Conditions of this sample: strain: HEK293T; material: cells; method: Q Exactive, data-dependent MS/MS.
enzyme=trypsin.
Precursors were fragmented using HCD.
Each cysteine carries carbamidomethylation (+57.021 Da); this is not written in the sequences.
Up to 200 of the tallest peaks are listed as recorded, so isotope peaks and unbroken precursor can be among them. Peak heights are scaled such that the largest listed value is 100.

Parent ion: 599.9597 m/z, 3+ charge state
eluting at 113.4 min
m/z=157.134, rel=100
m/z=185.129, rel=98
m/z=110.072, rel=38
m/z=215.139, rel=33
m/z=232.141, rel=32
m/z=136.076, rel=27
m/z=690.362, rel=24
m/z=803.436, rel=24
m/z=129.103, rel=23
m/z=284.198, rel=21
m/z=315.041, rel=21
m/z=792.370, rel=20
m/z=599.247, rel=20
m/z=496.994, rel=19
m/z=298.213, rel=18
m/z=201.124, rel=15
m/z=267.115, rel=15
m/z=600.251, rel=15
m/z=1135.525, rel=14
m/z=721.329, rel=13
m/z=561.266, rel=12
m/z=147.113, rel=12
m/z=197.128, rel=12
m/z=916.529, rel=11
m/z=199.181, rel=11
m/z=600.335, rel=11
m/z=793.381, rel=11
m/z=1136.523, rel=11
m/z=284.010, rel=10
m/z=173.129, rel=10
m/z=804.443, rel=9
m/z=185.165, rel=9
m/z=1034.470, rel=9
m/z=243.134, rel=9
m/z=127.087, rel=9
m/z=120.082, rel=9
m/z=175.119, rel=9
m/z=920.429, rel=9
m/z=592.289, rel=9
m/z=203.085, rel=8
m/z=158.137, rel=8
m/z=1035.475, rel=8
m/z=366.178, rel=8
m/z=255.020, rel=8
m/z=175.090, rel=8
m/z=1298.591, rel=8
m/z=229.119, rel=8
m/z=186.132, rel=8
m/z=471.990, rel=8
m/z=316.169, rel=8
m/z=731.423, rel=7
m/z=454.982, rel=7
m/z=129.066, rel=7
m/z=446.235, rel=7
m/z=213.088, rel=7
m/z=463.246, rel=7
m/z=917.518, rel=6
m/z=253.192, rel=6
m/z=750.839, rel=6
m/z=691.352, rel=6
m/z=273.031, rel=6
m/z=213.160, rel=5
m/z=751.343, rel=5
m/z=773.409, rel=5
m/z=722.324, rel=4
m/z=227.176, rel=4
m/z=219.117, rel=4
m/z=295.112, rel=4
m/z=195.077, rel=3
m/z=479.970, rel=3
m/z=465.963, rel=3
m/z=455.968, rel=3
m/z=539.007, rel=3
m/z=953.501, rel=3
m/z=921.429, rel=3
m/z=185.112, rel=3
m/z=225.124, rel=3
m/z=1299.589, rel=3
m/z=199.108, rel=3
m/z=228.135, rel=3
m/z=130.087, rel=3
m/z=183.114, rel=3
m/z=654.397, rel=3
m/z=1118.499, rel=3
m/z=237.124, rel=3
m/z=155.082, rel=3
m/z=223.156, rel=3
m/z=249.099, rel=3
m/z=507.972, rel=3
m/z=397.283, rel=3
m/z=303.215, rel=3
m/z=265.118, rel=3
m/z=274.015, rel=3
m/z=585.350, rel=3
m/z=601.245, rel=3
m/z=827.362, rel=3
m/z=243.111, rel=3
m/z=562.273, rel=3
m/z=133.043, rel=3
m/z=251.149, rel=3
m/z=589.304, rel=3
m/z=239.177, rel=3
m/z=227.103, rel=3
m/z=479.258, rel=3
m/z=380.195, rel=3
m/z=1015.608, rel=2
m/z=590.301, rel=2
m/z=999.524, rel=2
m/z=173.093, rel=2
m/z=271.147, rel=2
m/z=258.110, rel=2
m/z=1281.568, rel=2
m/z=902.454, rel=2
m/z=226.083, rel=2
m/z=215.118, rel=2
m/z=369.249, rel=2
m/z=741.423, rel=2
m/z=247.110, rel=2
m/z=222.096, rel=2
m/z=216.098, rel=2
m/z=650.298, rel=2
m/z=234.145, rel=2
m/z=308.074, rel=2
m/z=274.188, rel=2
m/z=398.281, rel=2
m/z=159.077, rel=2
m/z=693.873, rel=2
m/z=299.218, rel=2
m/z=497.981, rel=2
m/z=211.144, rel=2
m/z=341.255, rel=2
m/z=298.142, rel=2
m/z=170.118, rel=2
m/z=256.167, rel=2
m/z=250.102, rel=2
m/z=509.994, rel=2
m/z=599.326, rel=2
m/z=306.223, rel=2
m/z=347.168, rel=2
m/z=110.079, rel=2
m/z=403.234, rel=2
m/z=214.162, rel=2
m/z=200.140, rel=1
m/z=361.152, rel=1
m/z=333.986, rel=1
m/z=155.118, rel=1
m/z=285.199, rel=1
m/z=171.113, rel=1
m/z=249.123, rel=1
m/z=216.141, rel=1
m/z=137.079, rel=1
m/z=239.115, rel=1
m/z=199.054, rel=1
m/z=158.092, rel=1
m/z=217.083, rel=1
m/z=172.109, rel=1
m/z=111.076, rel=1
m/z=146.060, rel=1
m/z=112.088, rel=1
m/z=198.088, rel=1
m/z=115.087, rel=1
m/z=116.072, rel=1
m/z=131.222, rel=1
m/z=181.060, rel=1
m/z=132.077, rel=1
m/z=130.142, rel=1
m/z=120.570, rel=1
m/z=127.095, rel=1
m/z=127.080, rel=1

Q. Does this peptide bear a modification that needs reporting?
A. Yes, it carries deamidation on Q12.

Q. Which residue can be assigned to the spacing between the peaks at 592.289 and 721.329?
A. The gap is 129.040, which matches glutamate (E), residue mass 129.043.

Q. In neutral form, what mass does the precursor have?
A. 1796.857 Da, found by subtracting 1.00728 from the m/z and multiplying the difference by 3.

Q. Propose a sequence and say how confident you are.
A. ALLAMYTNQAEQ[+0.9840]CRK, firm, 99%

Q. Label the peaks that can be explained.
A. 112.088 R-NH3 immonium, 129.103 y1-H2O, 130.087 y1-NH3, 133.043 C(cam) immonium, 136.076 Y immonium, 137.079 Y immonium 13C, 147.113 y1, 157.134 a2, 158.137 a2 13C, 185.129 b2, 186.132 b2 13C, 298.213 b3, 299.218 b3 13C, 303.215 y2, 316.169 internal LAM, 341.255 a4, 369.249 b4, 463.246 y3, 592.289 y4, 721.329 y5, 750.839 y12++, 751.343 y12++ 13C, 792.370 y6, 920.429 y7, 921.429 y7 13C, 1034.470 y8, 1035.475 y8 13C, 1118.499 y9-NH3, 1135.525 y9, 1136.523 y9 13C, 1281.568 y10-NH3, 1298.591 y10, 1299.589 y10 13C